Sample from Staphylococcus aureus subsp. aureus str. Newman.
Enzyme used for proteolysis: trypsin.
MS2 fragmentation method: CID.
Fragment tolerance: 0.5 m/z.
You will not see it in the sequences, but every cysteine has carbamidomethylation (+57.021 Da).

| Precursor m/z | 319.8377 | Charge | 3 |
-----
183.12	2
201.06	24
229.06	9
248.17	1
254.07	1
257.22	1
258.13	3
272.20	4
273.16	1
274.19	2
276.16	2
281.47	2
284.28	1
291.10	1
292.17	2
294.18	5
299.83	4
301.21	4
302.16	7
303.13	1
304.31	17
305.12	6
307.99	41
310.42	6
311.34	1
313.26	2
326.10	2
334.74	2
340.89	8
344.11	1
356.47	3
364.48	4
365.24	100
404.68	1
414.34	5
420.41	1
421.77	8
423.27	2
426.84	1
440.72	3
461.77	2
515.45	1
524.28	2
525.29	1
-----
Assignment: DLDVDKPR [0.99]
Elemental formula: C40H68N12O15; Mass error: -1.5 ppm; Matched intensity: 64%; Backbone bonds with an ion: 5 of 7; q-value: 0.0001; Protein match: Glutamine--fructose-6-phosphate aminotransferase [isomerizing] (glmS, P64227); Position in protein: 585-592; Protein's organism: Staphylococcus aureus; Residues whose order the peaks leave open: D5-K6, P7-R8
Labelled peaks: 201.06 a2; 229.06 b2; 258.13 y4 2+; 272.20 y2; 307.99 y5 2+; 365.24 y6 2+; 421.77 y7 2+